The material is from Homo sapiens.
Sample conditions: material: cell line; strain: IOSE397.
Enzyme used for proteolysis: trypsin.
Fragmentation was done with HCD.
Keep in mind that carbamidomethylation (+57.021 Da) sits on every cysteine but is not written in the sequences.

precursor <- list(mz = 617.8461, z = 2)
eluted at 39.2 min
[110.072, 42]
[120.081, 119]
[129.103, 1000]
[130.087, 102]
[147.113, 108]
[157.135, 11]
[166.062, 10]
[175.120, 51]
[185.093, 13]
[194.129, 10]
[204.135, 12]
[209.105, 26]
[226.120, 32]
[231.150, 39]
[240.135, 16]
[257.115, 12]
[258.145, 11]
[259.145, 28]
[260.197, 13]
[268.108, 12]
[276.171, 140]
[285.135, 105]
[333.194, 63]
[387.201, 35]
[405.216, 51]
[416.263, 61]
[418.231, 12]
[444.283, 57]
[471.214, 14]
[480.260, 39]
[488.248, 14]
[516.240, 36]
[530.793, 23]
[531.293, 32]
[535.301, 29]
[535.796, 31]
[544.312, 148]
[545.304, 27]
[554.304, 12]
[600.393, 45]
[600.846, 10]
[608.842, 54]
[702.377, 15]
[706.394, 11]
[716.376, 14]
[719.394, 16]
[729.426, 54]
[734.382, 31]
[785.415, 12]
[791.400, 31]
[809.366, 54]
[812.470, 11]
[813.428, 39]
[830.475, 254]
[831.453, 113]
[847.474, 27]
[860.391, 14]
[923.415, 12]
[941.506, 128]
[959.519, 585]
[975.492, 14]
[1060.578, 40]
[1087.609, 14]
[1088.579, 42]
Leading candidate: FKETERPSIK
ID confidence: near certain, 99%
Chemical formula: C55H91N15O17
Theoretical neutral mass: 1233.6717 Da
Mass error: +4.8 ppm
Matched intensity: 76%
Organism: Homo sapiens
Observed mass: 1233.678 Da
Peak identities:
[110.072, 42] n/a
[120.081, 119] Imm-F
[129.103, 1000] y_1-18
[130.087, 102] y_1-17
[147.113, 108] y_1
[157.135, 11] n/a
[166.062, 10] n/a
[175.120, 51] n/a
[185.093, 13] PS internal
[194.129, 10] n/a
[204.135, 12] n/a
[209.105, 26] n/a
[226.120, 32] n/a
[231.150, 39] n/a
[240.135, 16] KE-18 internal
[257.115, 12] n/a
[258.145, 11] KE internal
[259.145, 28] b_2-17
[260.197, 13] y_2
[268.108, 12] n/a
[276.171, 140] b_2
[285.135, 105] n/a
[333.194, 63] n/a
[387.201, 35] b_3-18
[405.216, 51] b_3
[416.263, 61] n/a
[418.231, 12] n/a
[444.283, 57] y_4
[471.214, 14] n/a
[480.260, 39] y_8(2+)
[488.248, 14] b_8(2+)
[516.240, 36] ETER internal
[530.793, 23] n/a
[531.293, 32] n/a
[535.301, 29] y_9-18(2+)
[535.796, 31] y_9-17(2+)
[544.312, 148] y_9(2+)
[545.304, 27] n/a
[554.304, 12] n/a
[600.393, 45] n/a
[600.846, 10] n/a
[608.842, 54] prec-18(2+)
[702.377, 15] n/a
[706.394, 11] n/a
[716.376, 14] n/a
[719.394, 16] n/a
[729.426, 54] y_6
[734.382, 31] n/a
[785.415, 12] n/a
[791.400, 31] b_6
[809.366, 54] n/a
[812.470, 11] y_7-18
[813.428, 39] n/a
[830.475, 254] y_7
[831.453, 113] n/a
[847.474, 27] n/a
[860.391, 14] n/a
[923.415, 12] n/a
[941.506, 128] y_8-18
[959.519, 585] y_8
[975.492, 14] b_8
[1060.578, 40] a_9
[1087.609, 14] y_9
[1088.579, 42] b_9